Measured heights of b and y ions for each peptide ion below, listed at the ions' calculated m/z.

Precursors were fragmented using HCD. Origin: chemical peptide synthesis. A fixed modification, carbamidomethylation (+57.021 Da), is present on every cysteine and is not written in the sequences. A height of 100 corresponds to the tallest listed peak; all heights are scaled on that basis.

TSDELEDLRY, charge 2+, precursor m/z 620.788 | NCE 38
	182.081(3.00%) (y1)
	189.087(21.00%) (b2)
	304.114(18.01%) (b3)
	338.182(11.00%) (y2)
	433.157(7.00%) (b4)
	451.266(100.00%) (y3)
	566.293(20.00%) (y4)
	695.336(27.00%) (y5)
	808.420(25.00%) (y6)
	937.463(14.00%) (y7)
	1052.490(22.00%) (y8)
	1139.521(7.00%) (y9)

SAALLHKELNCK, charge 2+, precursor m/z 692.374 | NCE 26
	159.076(12.00%) (b2)
	230.114(54.00%) (b3)
	307.143(36.01%) (y2)
	343.198(56.01%) (b4)
	421.186(17.00%) (y3)
	456.282(18.01%) (b5)
	534.270(18.01%) (y4)
	577.821(14.00%) (y9 2+)
	593.341(39.99%) (b6)
	613.340(37.01%) (y10 2+)
	663.313(21.00%) (y5)
	791.408(50.00%) (y6)
	928.467(100.00%) (y7)
	963.562(15.00%) (b9)
	1041.551(66.02%) (y8)
	1077.605(16.00%) (b10)
	1154.635(13.00%) (y9)

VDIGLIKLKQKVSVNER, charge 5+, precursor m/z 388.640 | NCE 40
	175.119(100.00%) (y1)
	215.103(14.00%) (b2)
	304.162(50.98%) (y2)
	328.187(2.00%) (b3)
	370.239(7.00%) (b7 2+)
	385.208(4.00%) (b4)
	418.204(56.01%) (y3)
	517.273(10.00%) (y4)
	544.315(4.00%) (y9 2+)
	600.857(4.00%) (y10 2+)
	604.305(52.00%) (y5)
	664.904(3.00%) (y11 2+)
	703.373(25.00%) (y6)
	831.468(14.00%) (y7)
	959.527(9.00%) (y8)
	1087.622(4.00%) (y9)
	1200.706(2.00%) (y10)

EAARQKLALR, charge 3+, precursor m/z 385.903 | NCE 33
	175.119(52.98%) (y1)
	236.666(2.00%) (y4 2+)
	288.203(100.00%) (y2)
	359.240(54.00%) (y3)
	442.793(4.00%) (y7 2+)
	472.324(40.99%) (y4)
	478.312(22.00%) (y8 2+)
	513.830(21.00%) (y9 2+)
	556.284(5.00%) (b5)
	600.419(4.00%) (y5)
	684.379(6.00%) (b6)
	728.478(3.00%) (y6)

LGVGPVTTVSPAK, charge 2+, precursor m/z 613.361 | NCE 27
	147.113(4.00%) (y1)
	171.113(14.00%) (b2)
	218.150(1.00%) (y2)
	270.181(17.00%) (b3)
	315.203(15.00%) (y3)
	327.203(24.00%) (b4)
	402.235(18.99%) (y4)
	424.255(2.00%) (b5)
	450.263(50.00%) (y9 2+)
	478.774(43.99%) (y10 2+)
	501.303(7.00%) (y5)
	523.324(5.00%) (b6)
	528.308(32.01%) (y11 2+)
	556.819(14.00%) (y12 2+)
	602.351(18.01%) (y6)
	624.372(2.00%) (b7)
	703.398(38.99%) (y7)
	802.467(8.00%) (y8)
	824.488(2.00%) (b9)
	899.520(73.00%) (y9)
	911.520(2.00%) (b10)
	956.541(100.00%) (y10)
	1055.609(7.00%) (y11)
	1112.631(13.00%) (y12)

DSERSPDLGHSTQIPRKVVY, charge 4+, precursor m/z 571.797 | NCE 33
	182.081(100.00%) (y1)
	203.066(6.00%) (b2)
	281.150(13.00%) (y2)
	288.125(1.00%) (b5 2+)
	336.651(3.00%) (b6 2+)
	381.237(3.00%) (y6 2+)
	394.164(5.00%) (b7 2+)
	443.254(31.01%) (y11 3+)
	450.707(2.00%) (b8 2+)
	462.261(14.00%) (y12 3+)
	479.217(2.00%) (b9 2+)
	488.210(4.00%) (b4)
	499.956(26.00%) (y13 3+)
	547.747(14.00%) (b10 2+)
	552.332(4.00%) (y9 2+)
	575.242(5.00%) (b5)
	591.263(7.00%) (b11 2+)
	592.959(1.00%) (b16 3+)
	595.848(18.99%) (y10 2+)
	635.657(12.00%) (b17 3+)
	641.787(3.00%) (b12 2+)
	664.378(7.00%) (y11 2+)
	668.680(15.00%) (b18 3+)
	672.295(3.00%) (b6)
	692.888(8.00%) (y12 2+)
	694.708(2.00%) (y18 3+)
	701.703(17.00%) (b19 3+)
	705.816(7.00%) (b13 2+)
	749.430(1.00%) (y13 2+)
	761.467(9.00%) (y6)
	762.358(1.00%) (b14 2+)
	787.322(33.01%) (b7)
	874.551(2.00%) (y7)
	900.406(3.00%) (b8)
	952.982(2.00%) (b17 2+)
	957.427(13.00%) (b9)
	1002.516(2.00%) (b18 2+)

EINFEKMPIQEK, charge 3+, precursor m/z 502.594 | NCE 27
	147.113(3.00%) (y1)
	243.134(3.00%) (b2)
	276.155(4.00%) (y2)
	307.679(33.01%) (y5 2+)
	373.199(2.00%) (y6 2+)
	404.214(12.00%) (y3)
	437.247(8.00%) (y7 2+)
	501.768(11.00%) (y8 2+)
	517.298(11.00%) (y4)
	575.302(25.00%) (y9 2+)
	614.351(100.00%) (y5)
	632.324(54.98%) (y10 2+)
	688.866(4.00%) (y11 2+)
	745.391(15.00%) (y6)
	873.486(5.00%) (y7)
	1002.529(3.00%) (y8)

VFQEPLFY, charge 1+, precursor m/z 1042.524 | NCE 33
	182.081(5.00%) (y1)
	247.144(26.00%) (b2)
	329.150(95.02%) (y2)
	375.203(48.00%) (b3)
	442.234(6.00%) (y3)
	504.245(26.00%) (b4)
	539.286(100.00%) (y4)
	601.298(7.00%) (b5)
	668.329(7.00%) (y5)
	714.382(14.00%) (b6)
	861.451(6.00%) (b7)